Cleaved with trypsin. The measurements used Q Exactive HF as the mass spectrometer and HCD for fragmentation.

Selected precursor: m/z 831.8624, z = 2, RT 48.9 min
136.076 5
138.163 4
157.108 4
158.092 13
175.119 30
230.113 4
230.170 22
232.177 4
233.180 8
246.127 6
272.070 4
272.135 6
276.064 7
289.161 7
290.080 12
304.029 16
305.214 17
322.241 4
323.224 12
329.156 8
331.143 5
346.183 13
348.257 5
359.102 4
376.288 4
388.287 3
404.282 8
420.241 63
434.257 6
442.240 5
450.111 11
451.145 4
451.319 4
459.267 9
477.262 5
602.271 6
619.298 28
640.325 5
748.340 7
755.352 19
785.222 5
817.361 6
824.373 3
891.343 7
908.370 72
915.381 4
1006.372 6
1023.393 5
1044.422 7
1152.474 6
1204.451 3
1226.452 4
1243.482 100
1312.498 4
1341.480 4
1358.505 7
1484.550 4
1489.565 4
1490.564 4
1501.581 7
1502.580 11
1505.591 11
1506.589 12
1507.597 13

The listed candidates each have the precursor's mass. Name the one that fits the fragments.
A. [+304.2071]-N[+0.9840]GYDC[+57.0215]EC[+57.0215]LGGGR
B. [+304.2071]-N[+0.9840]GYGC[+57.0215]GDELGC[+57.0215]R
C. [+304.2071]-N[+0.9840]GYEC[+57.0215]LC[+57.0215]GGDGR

A; [+304.2071]-N[+0.9840]GYDC[+57.0215]EC[+57.0215]LGGGR.

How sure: confident
Ion assignments: 175.119 -> y1; 289.161 -> y3; 346.183 -> y4; 459.267 -> y5; 619.298 -> y6; 748.340 -> y7; 908.370 -> y8; 1023.393 -> y9; 1243.482 -> y11; 420.241 -> b1; 477.262 -> b2; 640.325 -> b3; 755.352 -> b4; 915.381 -> b5; 1044.422 -> b6; 1204.451 -> b7; 157.108 -> y1-H2O; 158.092 -> y1-NH3; 272.135 -> y3-NH3; 329.156 -> y4-NH3; 442.240 -> y5-NH3; 602.271 -> y6-NH3; 891.343 -> y8-NH3; 1006.372 -> y9-NH3; 1226.452 -> y11-NH3; 272.070 -> int C[+57.0215]E-H2O; 276.064 -> int DC[+57.0215]; 290.080 -> int C[+57.0215]E; 331.143 -> int C[+57.0215]LG; 450.111 -> int C[+57.0215]EC[+57.0215]; 136.076 -> imm(Y); 305.214 -> tag ion